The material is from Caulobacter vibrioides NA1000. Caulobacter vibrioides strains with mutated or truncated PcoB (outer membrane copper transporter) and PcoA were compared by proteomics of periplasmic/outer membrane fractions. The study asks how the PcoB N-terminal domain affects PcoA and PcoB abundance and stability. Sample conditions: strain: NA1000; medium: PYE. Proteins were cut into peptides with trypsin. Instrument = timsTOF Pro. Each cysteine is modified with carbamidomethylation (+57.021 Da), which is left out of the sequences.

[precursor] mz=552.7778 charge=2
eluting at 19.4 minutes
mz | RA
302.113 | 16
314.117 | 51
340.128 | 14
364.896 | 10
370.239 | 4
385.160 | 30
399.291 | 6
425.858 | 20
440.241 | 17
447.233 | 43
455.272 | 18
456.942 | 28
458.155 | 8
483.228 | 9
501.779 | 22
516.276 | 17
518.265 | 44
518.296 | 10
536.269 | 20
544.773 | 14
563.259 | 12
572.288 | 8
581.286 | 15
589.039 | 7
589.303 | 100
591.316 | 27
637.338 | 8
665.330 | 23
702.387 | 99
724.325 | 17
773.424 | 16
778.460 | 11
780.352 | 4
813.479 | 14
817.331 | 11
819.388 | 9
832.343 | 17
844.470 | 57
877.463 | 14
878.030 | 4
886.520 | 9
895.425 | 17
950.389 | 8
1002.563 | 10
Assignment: EMAALAAQSGR (99%)
Monoisotopic mass: 1103.5393 Da
Share of listed intensity explained: 45%
Bond coverage: 6 of 10
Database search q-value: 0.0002
Source protein: 3-hydroxyisobutyrate dehydrogenase (CCNA_01645, A0A0H3C9X7)
Species: Caulobacter vibrioides
Measured neutral mass: 1103.541 Da
Peak labels: 314.117 -> b3-H2O; 447.233 -> y4; 518.265 -> y5; 589.303 -> y6; 702.387 -> y7; 773.424 -> y8; 844.470 -> y9